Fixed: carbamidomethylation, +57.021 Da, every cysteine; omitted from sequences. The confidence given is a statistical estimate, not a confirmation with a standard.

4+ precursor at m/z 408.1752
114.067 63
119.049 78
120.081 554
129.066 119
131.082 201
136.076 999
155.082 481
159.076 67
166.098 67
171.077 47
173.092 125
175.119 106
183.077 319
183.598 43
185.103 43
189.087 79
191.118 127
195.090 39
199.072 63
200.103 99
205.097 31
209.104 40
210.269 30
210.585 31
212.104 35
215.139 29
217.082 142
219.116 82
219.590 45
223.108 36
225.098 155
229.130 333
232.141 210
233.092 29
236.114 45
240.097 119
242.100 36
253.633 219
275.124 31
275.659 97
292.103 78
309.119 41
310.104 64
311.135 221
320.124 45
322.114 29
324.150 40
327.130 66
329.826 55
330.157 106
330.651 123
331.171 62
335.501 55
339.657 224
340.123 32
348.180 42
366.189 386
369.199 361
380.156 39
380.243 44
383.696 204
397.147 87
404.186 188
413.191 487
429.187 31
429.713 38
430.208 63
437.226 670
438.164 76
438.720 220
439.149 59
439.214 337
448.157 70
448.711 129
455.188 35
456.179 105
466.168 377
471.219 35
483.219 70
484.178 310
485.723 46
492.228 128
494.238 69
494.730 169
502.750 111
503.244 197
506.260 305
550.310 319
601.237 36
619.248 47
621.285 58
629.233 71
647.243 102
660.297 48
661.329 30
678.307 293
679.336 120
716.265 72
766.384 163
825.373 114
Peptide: HSDGSYSAFGDHHGR (prob. 0.99)
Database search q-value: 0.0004 | Observed mass: 1628.672 Da
Annotated peaks:
120.081	immonium F
131.082	internal SA-CO
136.076	immonium Y
159.076	internal SA
175.119	y1
185.103	y3++
205.097	internal FG
225.098	b2
232.141	y2
253.633	y4++
275.124	internal HH
320.124	internal FGD
322.114	b3-H2O
330.651	y6-H2O++
339.657	y6++
340.123	b3
369.199	y3
397.147	b4
404.186	y7-H2O++
413.191	y7++
448.711	y8++
466.168	b5-H2O
483.219	y9-H2O++
484.178	b5
492.228	y9++
506.260	y4
619.248	a6
621.285	y5
629.233	b6-H2O
647.243	b6
660.297	y6-H2O
678.307	y6
716.265	b7-H2O
825.373	y7

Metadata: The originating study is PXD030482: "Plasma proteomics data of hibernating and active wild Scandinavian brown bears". Sample organism: Ursus arctos arctos. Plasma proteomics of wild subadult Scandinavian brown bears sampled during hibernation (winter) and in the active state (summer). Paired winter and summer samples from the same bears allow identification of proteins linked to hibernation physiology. The protease used was trypsin. For these measurements the instrument was Q Exactive HF and fragmentation was done by HCD.